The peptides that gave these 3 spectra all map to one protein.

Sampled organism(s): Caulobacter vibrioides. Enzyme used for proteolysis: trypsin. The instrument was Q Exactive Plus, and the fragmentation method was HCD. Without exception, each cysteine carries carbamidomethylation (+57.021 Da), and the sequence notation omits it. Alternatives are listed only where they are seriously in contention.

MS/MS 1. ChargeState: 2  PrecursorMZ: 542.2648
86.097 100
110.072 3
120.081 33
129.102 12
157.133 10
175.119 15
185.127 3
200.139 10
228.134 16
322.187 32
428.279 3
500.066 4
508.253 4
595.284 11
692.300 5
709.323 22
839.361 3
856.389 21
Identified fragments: imm. L/I (86.097); imm. F (120.081); y1 (175.119); a3 (200.139); b3 (228.134); y2 (322.187); y4 (508.253); y5 (595.284); y6-NH3 (692.300); y6 (709.323); y7-NH3 (839.361); y7 (856.389)
Call: GGIFNSADFR
How sure: 0.99

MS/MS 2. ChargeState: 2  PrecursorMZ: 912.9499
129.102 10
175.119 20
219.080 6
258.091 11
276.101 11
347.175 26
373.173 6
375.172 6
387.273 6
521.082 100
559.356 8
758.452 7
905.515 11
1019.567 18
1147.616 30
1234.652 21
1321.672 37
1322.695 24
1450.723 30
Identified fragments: y1 (175.119); b2 (219.080); b3-H2O (258.091); b3 (276.101); a4 (347.175); internal SGVE (373.173); b4 (375.172); y3 (387.273); y5 (559.356); y7 (758.452); y8 (905.515); y9 (1019.567); y11 (1147.616); y12 (1234.652); y13 (1321.672); y14 (1450.723)
Call: MSGVESSGANFAQATLVR
How sure: 0.99

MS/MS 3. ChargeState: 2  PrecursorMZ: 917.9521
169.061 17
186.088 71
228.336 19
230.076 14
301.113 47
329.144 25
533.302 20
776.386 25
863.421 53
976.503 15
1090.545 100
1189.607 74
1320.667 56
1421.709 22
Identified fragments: b2-NH3 (169.061); b2 (186.088); b3 (301.113); y5 (533.302); y8 (776.386); y9 (863.421); y10 (976.503); y11 (1090.545); y12 (1189.607); y13 (1320.667); y14 (1421.709)
Call: NADLTMVNLSGADLSSAR
How sure: 0.99

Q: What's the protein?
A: Pentapeptide repeats containing protein (CCNA_01968, A0A0H3CAS8).

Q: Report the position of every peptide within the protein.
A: MSGVESSGANFAQATLVR (111-128), GGIFNSADFR (203-212), NADLTMVNLSGADLSSAR (213-230).

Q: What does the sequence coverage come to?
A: Covered residues: 46/289 (16%).